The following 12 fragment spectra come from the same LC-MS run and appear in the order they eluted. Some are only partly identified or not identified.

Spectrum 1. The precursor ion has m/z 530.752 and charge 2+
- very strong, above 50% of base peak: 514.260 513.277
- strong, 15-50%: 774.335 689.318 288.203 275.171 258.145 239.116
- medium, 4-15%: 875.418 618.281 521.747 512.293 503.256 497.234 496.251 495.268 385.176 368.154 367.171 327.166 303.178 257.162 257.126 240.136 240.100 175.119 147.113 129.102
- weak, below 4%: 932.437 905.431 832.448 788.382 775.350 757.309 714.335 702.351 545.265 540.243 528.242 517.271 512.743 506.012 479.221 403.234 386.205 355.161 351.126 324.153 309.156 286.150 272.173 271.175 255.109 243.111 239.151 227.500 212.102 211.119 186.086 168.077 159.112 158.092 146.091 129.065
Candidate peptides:
1. QGSVADAEQR (0.99)
Peptide ends: one end was not made by the enzyme
Explained peaks: {"689.318": "y6", "175.119": "y1", "618.281": "y5", "503.256": "y4", "521.747": "p-H2O^2", "875.418": "y8", "303.178": "y2", "932.437": "y9", "788.382": "y7", "168.077": "b2-H2O", "158.092": "a2", "255.109": "b3-H2O", "186.086": "b2", "355.161": "b4-NH3", "286.150": "y2-NH3", "540.243": "b6-H2O"}

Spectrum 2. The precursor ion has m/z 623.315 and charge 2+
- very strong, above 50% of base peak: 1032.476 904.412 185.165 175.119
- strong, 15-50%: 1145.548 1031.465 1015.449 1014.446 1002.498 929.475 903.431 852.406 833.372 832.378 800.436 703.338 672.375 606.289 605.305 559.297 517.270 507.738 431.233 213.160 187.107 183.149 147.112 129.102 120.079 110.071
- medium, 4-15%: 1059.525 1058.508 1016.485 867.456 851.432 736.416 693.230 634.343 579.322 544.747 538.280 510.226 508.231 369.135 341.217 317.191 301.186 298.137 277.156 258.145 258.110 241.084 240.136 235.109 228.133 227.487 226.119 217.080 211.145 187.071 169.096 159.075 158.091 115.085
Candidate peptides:
1. VSEEQLQQQR isolated at M+1 (0.99)
Explained peaks: {"175.119": "y1", "559.297": "y4", "672.375": "y5", "431.233": "y3", "800.436": "y6", "929.475": "y7", "1145.548": "y9", "187.107": "b2", "1058.508": "y8", "158.091": "y1-NH3", "169.096": "b2-H2O", "298.137": "b3-H2O"}

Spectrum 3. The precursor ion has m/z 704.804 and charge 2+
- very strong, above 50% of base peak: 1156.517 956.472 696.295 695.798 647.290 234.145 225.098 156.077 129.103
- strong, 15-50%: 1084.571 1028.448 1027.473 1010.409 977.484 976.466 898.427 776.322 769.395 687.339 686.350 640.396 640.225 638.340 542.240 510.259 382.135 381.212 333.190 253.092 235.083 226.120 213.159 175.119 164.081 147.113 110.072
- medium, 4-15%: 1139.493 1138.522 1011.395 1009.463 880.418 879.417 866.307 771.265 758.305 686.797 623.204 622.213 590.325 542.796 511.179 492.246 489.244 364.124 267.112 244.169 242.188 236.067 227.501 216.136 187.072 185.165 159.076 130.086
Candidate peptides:
1. N[+0.9840]HEEEMKEFSK (0.99)
Explained peaks: {"225.098": "a2", "1156.517": "y9", "647.290": "y10^2", "696.295": "p-NH3^2", "695.798": "p-H2O^2", "129.103": "y1-H2O", "234.145": "y2", "253.092": "b2", "147.113": "y1", "1027.473": "y8", "381.212": "y3", "235.083": "b2-H2O", "110.072": "immonium H", "898.427": "y7", "640.225": "b5", "382.135": "b3", "510.259": "y4", "769.395": "y6", "638.340": "y5", "492.246": "y4-H2O", "771.265": "b6", "622.213": "b5-H2O", "511.179": "b4", "364.124": "b3-H2O", "880.418": "y7-H2O", "216.136": "y2-H2O", "236.067": "b2-NH3", "1138.522": "y9-H2O", "130.086": "y1-NH3", "1139.493": "y9-NH3", "623.204": "b5-NH3", "1009.463": "y8-H2O"}

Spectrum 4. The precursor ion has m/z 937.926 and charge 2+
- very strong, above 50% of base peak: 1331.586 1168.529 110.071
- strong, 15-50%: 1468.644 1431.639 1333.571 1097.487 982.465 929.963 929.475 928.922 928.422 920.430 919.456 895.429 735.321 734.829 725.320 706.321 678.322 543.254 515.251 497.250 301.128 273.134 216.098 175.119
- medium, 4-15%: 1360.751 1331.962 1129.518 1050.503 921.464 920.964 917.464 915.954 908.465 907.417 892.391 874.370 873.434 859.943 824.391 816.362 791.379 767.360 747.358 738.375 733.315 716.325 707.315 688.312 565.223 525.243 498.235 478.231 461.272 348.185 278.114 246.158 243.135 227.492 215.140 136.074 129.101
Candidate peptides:
1. ELYHYADSAVTC[+57.0215]TSTR isolated at M+1 (0.99)
Explained peaks: {"1331.586": "y12", "1168.529": "y11", "110.071": "immonium H", "982.465": "y9", "928.922": "p-NH3^2", "734.829": "y13^2", "1097.487": "y10", "543.254": "b4", "301.128": "int. YH", "175.119": "y1", "273.134": "int. YH-CO", "928.422": "p-H2O^2", "725.320": "y6", "678.322": "a5", "706.321": "b5", "895.429": "y8", "1468.644": "y13", "824.391": "y7", "243.135": "b2", "215.140": "a2", "816.362": "y14^2", "136.074": "immonium Y", "525.243": "b4-H2O", "707.315": "y6-H2O", "892.391": "b7", "688.312": "b5-H2O", "874.370": "b7-H2O"}

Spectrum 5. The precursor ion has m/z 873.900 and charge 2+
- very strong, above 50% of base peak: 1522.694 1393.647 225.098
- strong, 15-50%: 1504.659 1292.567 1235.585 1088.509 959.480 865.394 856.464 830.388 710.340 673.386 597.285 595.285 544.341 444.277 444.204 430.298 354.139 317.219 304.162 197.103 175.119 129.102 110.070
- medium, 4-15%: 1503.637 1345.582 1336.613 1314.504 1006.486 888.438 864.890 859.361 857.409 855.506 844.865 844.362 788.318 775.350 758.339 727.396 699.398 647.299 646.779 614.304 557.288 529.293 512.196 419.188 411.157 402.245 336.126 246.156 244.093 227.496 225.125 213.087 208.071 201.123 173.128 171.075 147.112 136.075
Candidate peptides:
1. SHEGTFEAIQLDDER (0.99)
Peptide ends: one end was not made by the enzyme
Explained peaks: {"225.098": "b2", "1522.694": "y13", "1393.647": "y12", "1235.585": "y10", "354.139": "b3", "304.162": "y2", "175.119": "y1", "959.480": "y8", "1088.509": "y9", "865.394": "p-NH3^2", "830.388": "y14^2", "110.070": "immonium H", "197.103": "a2", "775.350": "y6", "864.890": "p-H2O^2", "419.188": "y3", "859.361": "b8", "788.318": "b7", "1336.613": "y11", "647.299": "y5", "888.438": "y7", "336.126": "b3-H2O", "758.339": "y6-NH3", "411.157": "b4"}

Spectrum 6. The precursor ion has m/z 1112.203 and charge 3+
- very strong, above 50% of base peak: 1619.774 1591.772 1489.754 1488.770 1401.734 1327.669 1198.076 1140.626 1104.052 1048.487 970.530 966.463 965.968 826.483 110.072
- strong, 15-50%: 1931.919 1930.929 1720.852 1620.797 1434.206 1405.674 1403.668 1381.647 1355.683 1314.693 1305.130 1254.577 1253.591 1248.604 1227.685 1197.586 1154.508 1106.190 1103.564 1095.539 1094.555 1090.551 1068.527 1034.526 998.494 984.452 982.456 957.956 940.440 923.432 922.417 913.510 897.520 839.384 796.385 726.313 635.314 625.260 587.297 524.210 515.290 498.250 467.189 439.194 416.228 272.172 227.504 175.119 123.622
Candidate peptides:
1. VDDHGTTLTPAASHPNQPLQVGDEAFHWHR isolated at M+1 (0.75)
2. VDDHGTTLTPAASHPN[+0.9840]QPLQVGDEAFHWHR (0.15)
3. VDDHGTTLTPAASHPNQ[+0.9840]PLQVGDEAFHWHR (0.10)
Either deamidation, or the instrument picked a heavier isotope.
Explained peaks, taking the likeliest candidate: {"966.463": "y16^2 isotope", "1591.772": "y13", "965.968": "y16^2", "110.072": "immonium H", "1106.190": "p-NH3^3", "1154.508": "y9", "1931.919": "y16 isotope", "1248.604": "b13-H2O", "175.119": "y1", "1434.206": "y26^2", "922.417": "b9-H2O", "439.194": "a4", "467.189": "b4", "1381.647": "y11", "524.210": "b5", "940.440": "b9", "635.314": "y4", "1197.586": "y21^2", "982.456": "y7", "1930.929": "y16", "1405.674": "y25^2", "839.384": "b8", "498.250": "y3", "1090.551": "b21^2", "1253.591": "y10", "1403.668": "b14", "796.385": "y13^2", "726.313": "b7", "625.260": "b6"}

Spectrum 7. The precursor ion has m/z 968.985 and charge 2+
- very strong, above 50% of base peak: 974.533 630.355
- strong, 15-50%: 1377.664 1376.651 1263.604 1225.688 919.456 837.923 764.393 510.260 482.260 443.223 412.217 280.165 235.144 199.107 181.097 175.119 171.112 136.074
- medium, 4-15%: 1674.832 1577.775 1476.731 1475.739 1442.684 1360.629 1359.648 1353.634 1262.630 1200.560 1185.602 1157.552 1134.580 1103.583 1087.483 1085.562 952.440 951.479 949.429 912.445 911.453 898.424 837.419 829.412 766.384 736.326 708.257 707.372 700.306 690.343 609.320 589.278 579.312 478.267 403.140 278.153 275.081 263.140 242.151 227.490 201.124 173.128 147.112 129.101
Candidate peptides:
1. VYPTVNC[+57.0215]Q[+0.9840]PLGQTSLMK (0.80)
2. VYPTVN[+0.9840]C[+57.0215]QPLGQTSLMK (0.20)
The site of the modification is ambiguous.
Explained peaks, taking the likeliest candidate: {"974.533": "y9", "837.923": "y15^2", "1377.664": "y12", "235.144": "a2", "199.107": "int. PT", "181.097": "int. PT-H2O", "443.223": "b4-H2O", "764.393": "y7", "1263.604": "y11", "412.217": "int. PTVN", "136.074": "immonium Y", "171.112": "int. LG", "919.456": "y16^2", "278.153": "y2", "147.112": "y1", "829.412": "y15-NH3^2", "1674.832": "y15", "1085.562": "y10-H2O", "579.312": "y5", "1476.731": "y13", "263.140": "b2", "478.267": "y4", "173.128": "int. TV-CO", "1577.775": "y14", "201.124": "int. TV", "1103.583": "y10", "129.101": "y1-H2O", "690.343": "y6-NH3", "275.081": "int. NC[+57.0215]", "1359.648": "y12-H2O", "1442.684": "b13-NH3", "707.372": "y6", "1360.629": "y12-NH3"}

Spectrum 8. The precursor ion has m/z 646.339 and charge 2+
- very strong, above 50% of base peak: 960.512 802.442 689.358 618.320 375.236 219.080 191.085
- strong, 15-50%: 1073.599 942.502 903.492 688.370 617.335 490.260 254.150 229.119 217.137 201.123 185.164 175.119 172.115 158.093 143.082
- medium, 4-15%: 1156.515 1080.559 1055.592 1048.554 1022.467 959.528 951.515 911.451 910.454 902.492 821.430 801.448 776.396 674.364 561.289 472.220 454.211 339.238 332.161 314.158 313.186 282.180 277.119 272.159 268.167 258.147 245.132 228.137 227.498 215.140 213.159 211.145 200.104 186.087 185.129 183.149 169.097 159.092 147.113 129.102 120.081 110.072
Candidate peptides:
1. SMLGTLAGAN[+0.9840]SLR (0.99)
Explained peaks: {"689.358": "y7", "618.320": "y6", "960.512": "y10", "191.085": "a2", "219.080": "b2", "375.236": "y3", "802.442": "y8", "217.137": "int. ML-CO", "1073.599": "y11", "175.119": "y1", "903.492": "y9", "490.260": "y4", "254.150": "int. LGT-H2O", "201.123": "int. SL", "158.093": "y1-NH3", "942.502": "y10-H2O", "272.159": "int. LGT", "472.220": "b5-H2O", "245.132": "int. ML", "215.140": "int. TL", "1055.592": "y11-H2O", "332.161": "b3", "313.186": "int. LAGA", "200.104": "int. AGA", "185.129": "int. LA"}

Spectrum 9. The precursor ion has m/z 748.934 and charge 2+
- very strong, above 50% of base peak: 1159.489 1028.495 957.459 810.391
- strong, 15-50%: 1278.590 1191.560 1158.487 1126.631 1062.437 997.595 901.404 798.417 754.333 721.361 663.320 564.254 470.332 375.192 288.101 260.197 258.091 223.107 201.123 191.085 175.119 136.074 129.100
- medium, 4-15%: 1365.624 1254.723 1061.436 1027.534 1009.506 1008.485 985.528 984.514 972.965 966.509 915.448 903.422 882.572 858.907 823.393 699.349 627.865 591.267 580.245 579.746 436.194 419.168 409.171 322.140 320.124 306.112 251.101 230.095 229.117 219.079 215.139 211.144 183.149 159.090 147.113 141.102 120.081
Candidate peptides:
1. ELKEN[+0.9840]GELLPILK (0.90)
Explained peaks: {"470.332": "y4", "260.197": "y2", "1126.631": "y10", "997.595": "y9", "147.113": "y1", "627.865": "y11^2", "1009.506": "b9-H2O", "215.139": "a2", "1254.723": "y11", "1027.534": "b9", "882.572": "y8"}

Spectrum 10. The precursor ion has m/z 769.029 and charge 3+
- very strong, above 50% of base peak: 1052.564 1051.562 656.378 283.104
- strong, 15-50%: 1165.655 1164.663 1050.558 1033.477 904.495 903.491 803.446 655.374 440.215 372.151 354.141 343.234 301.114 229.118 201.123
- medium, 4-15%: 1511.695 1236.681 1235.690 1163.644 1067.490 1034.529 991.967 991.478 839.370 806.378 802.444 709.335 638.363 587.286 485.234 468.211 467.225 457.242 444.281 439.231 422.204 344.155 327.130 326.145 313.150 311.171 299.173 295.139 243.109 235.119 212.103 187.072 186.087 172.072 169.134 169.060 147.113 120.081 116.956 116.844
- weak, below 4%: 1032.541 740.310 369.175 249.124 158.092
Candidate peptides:
1. MGHGDEIVLADVNFPSSSIC[+57.0215]R isolated at M+1 (0.60)
2. none of these (0.40)
Explained peaks: {"806.378": "y7", "839.370": "b8", "120.081": "immonium F", "709.335": "y6", "1067.490": "y9", "740.310": "b7", "158.092": "y1-NH3"}

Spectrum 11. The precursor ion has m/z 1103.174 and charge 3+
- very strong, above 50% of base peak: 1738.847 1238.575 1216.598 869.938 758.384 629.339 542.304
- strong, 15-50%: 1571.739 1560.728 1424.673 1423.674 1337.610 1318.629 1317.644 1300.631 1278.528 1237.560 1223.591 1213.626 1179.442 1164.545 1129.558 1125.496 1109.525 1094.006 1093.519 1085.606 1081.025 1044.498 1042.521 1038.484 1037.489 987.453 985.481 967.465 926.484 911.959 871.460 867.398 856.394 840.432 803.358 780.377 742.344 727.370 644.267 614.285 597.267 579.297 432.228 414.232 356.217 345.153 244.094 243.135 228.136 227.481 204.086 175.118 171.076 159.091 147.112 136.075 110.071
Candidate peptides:
1. VQQEELEMSSITGWQNETSSGNLESPAQAR isolated at M+1 (0.90)
2. VQQEELEMSSITGWQ[+0.9840]NETSSGNLESPAQAR (0.10)
Either deamidation, or the instrument picked a heavier isotope.
Explained peaks, taking the likeliest candidate: {"629.339": "y6", "542.304": "y5", "758.384": "y7", "1216.598": "y12", "1317.644": "y13", "175.118": "y1", "1129.558": "y11", "1042.521": "y10", "1560.728": "y15", "159.091": "immonium W", "871.460": "y8", "727.370": "b6", "856.394": "b7", "1300.631": "y13-NH3", "614.285": "b5", "228.136": "b2", "987.453": "b8"}

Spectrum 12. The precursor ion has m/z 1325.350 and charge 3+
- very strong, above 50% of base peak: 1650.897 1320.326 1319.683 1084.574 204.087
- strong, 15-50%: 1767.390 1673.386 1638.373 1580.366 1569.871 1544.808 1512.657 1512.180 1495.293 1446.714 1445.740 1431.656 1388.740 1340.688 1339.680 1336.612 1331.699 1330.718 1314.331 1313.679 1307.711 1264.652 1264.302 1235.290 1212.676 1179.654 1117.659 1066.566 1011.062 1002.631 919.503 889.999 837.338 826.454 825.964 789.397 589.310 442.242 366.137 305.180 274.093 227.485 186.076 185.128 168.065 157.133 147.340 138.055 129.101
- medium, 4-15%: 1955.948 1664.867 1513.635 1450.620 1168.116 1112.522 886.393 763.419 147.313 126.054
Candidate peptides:
1. AISNNEADAVTLDGGLVYEAGLKPNNLKPVVAEFHGTK, carrying a sodium ion in place of a proton (+21.982 Da) at an undetermined site (0.40)
2. none of these (0.60)
Explained peaks: {"1319.683": "p-NH3^3", "1650.897": "y15", "1084.574": "y10", "1495.293": "y28^2", "1336.612": "b13", "1445.740": "b28^2", "1673.386": "y32^2", "589.310": "y5", "1066.566": "y10-H2O", "442.242": "y4", "157.133": "a2", "1544.808": "y29^2", "1212.676": "y11", "825.964": "y15^2", "129.101": "y1-H2O", "789.397": "y7", "889.999": "y16^2", "305.180": "y3", "185.128": "b2", "1580.366": "y30^2", "1664.867": "y32-NH3^2", "886.393": "b9", "1450.620": "b15"}

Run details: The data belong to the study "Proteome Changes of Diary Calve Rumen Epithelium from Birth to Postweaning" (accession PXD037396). The sample is from Bos taurus. Sample conditions: strain: Holstein; material: rumen epithelium. Digestion was done with trypsin. Note that the data were acquired on Q Exactive HF with HCD fragmentation.